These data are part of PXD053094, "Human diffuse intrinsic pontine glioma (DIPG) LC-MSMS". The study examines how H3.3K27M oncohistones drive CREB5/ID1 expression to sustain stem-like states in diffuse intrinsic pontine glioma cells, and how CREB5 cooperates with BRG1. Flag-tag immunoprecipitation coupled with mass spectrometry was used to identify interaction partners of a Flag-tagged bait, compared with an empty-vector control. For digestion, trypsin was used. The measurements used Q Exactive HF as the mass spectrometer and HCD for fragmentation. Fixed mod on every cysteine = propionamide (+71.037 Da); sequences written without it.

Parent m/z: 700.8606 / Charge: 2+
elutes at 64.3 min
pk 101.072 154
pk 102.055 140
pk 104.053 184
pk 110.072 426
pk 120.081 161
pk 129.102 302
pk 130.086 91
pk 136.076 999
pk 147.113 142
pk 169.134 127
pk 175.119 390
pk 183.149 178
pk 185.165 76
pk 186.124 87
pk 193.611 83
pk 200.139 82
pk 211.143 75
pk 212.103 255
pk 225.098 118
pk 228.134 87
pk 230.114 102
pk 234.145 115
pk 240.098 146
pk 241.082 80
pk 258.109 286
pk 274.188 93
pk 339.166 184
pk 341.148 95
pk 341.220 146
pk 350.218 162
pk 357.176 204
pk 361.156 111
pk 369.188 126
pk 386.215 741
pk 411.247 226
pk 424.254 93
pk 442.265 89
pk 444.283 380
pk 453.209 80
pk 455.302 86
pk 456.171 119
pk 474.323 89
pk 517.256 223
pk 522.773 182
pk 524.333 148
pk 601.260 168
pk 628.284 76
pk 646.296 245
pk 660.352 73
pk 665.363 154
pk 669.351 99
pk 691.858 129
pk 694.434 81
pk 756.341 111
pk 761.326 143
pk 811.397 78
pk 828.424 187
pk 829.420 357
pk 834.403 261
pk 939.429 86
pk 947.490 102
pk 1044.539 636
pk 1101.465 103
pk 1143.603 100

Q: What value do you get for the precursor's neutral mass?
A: Evaluating 2 × (m/z − 1.00728) gives 1399.707 Da.

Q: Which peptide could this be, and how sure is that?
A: QEVPICTDPISK
Est. probability: 0.99
Could also be: none in contention

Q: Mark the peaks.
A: {"101.072": "a1", "102.055": "immonium E", "129.102": "y1-H2O", "130.086": "y1-NH3", "147.113": "y1", "230.114": "a2", "234.145": "y2", "240.098": "b2-H2O", "241.082": "b2-NH3", "258.109": "b2", "339.166": "b3-H2O", "357.176": "b3", "444.283": "y4", "522.773": "y9²⁺", "660.352": "y6", "691.858": "p-H2O²⁺", "834.403": "y7", "939.429": "b8-H2O", "947.490": "y8", "1044.539": "y9", "1143.603": "y10"}

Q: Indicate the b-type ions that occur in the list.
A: b2 and b3.

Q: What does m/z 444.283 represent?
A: m/z 444.283: y4, the last 4 residues (PISK), charge 1+.

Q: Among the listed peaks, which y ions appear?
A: y1, y2, y4, y6, y7, y8, y9 and y10.